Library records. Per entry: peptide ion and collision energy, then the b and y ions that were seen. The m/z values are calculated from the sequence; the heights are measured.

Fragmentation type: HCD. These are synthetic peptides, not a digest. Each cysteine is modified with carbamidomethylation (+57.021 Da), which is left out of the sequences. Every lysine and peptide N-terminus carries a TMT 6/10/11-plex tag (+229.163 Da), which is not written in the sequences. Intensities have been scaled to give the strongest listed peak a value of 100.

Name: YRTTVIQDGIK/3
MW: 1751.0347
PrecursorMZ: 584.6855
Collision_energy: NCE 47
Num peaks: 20
275.171 16 b2(2+)
325.695 4 b3(2+)
376.219 19 b4(2+)
376.276 100 y1
393.234 15 b1
425.753 13 b5(2+)
482.295 7 b6(2+)
489.360 10 y2
546.381 49 y3
549.335 5 b2
603.838 11 b8(2+)
632.348 8 b9(2+)
661.408 18 y4
751.430 8 b4
789.467 14 y5
850.498 11 b5
902.551 3 y6
963.582 4 b6
1091.641 3 b7
1206.668 7 b8

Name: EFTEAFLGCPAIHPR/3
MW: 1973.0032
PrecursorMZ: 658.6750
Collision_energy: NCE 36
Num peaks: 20
175.119 10 y1
272.172 24 y2
345.706 22 y6(2+)
359.213 17 b1
409.231 14 y3
506.281 8 b2
522.315 11 y4
593.352 12 y5
607.329 9 b3
690.405 88 y6
736.371 51 b4
807.409 100 b5
808.406 14 y14(2+)
850.435 17 y7
907.457 63 y8
954.477 65 b6
1020.541 17 y9
1067.561 9 b7
1124.583 10 b8
1284.613 2 b9

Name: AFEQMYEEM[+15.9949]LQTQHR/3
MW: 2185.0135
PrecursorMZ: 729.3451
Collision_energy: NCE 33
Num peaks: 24
175.119 26 y1
301.207 6 b1
312.178 21 y2
335.175 3 y5(2+)
391.717 4 y6(2+)
440.236 16 y3
448.276 15 b2
465.235 4 y7(2+)
529.756 3 y8(2+)
541.284 42 y4
577.318 33 b3
669.343 43 y5
675.809 3 y10(2+)
705.377 100 b4
782.427 31 y6
836.417 80 b5
929.462 10 y7
999.481 22 b6
1058.505 8 y8
1128.523 13 b7
1187.547 7 y9
1257.566 8 b8
1350.611 2 y10
1404.601 2 b9

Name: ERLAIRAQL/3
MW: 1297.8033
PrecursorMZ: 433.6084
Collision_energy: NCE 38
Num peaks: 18
132.102 46 y1
258.161 93 b2(2+)
260.160 4 y2
314.703 11 b3(2+)
350.221 48 b4(2+)
359.213 37 b1
406.763 41 b5(2+)
470.806 24 y8(2+)
484.814 9 b6(2+)
487.299 48 y4
515.314 54 b2
520.332 100 b7(2+)
584.362 11 b8(2+)
600.383 41 y5
671.420 83 y6
699.435 4 b4
784.504 37 y7
812.519 7 b5

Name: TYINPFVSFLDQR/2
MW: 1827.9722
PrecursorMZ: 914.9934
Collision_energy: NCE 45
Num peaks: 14
175.119 34 y1
303.178 100 y2
331.218 68 b1
418.204 2 y3
494.281 58 b2
531.289 2 y4
607.365 24 b3
678.357 2 y5
721.408 47 b4
765.389 4 y6
818.461 2 b5
864.457 2 y7
965.529 3 b6
1108.579 4 y9

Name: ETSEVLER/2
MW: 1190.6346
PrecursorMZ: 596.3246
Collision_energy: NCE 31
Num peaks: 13
175.119 100 y1
304.162 2 y2
359.213 25 b1
417.246 5 y3
460.260 8 b2
516.314 39 y4
547.292 6 b3
676.335 63 b4
732.389 9 y6
775.404 74 b5
833.436 32 y7
888.488 51 b6
1017.530 65 b7

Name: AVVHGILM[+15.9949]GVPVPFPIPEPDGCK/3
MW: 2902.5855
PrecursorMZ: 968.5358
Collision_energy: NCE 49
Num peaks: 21
301.207 39 b1
318.705 55 b4(2+)
347.216 83 b5(2+)
376.276 15 y1
400.276 72 b2
403.207 1 y5(2+)
403.758 13 b6(2+)
460.300 5 b7(2+)
499.344 100 b3
533.818 2 b8(2+)
536.306 6 y2
562.328 1 b9(2+)
593.328 26 y3
636.403 17 b4
693.424 32 b5
708.355 8 y4
805.408 15 y5
806.509 7 b6
919.593 4 b7
934.450 1 y6
1031.503 3 y7

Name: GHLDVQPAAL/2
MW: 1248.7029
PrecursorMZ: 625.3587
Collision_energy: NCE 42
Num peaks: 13
132.102 7 y1
203.139 10 y2
274.176 3 y3
287.192 10 b1
371.229 12 y4
376.219 25 b5(2+)
424.251 55 b2
440.248 22 b6(2+)
488.774 2 b7(2+)
537.335 17 b3
652.362 100 b4
751.430 27 b5
879.489 15 b6

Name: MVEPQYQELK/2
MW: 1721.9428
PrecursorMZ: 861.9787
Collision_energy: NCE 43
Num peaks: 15
361.211 100 b1
376.276 36 y1
460.279 48 b2
489.360 24 y2
589.322 48 b3
618.402 12 y3
686.374 4 b4
746.461 8 y4
814.433 10 b5
909.524 8 y5
977.496 4 b6
1037.583 2 y6
1105.555 2 b7
1134.636 9 y7
1234.598 2 b8

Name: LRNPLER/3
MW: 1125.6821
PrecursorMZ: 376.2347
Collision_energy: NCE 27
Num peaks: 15
175.119 82 y1
250.181 100 b2(2+)
257.653 69 y4(2+)
304.162 34 y2
307.203 100 b3(2+)
314.674 2 y5(2+)
343.254 13 b1
355.729 12 b4(2+)
392.725 4 y6(2+)
412.271 38 b5(2+)
417.246 25 y3
476.793 79 b6(2+)
499.355 5 b2
514.298 57 y4
628.341 13 y5

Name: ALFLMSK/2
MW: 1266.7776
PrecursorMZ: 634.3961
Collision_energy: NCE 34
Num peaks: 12
301.207 89 b1
376.276 37 y1
414.291 93 b2
463.308 61 y2
561.360 100 b3
594.348 79 y3
674.444 66 b4
707.432 72 y4
805.484 39 b5
854.501 89 y5
892.516 16 b6
967.585 52 y6

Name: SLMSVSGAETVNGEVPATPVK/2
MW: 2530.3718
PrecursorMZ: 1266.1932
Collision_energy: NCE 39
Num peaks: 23
317.202 19 b1
376.276 52 y1
430.286 26 b2
475.344 4 y2
561.327 30 b3
572.397 100 y3
648.359 40 b4
673.445 20 y4
744.482 4 y5
747.427 27 b5
834.459 18 b6
841.534 73 y6
891.481 13 b7
940.603 11 y7
962.518 20 b8
1091.560 23 b9
1126.667 4 y9
1192.608 15 b10
1240.710 4 y10
1291.677 5 b11
1405.719 4 b12
1591.783 10 b14
1690.852 2 b15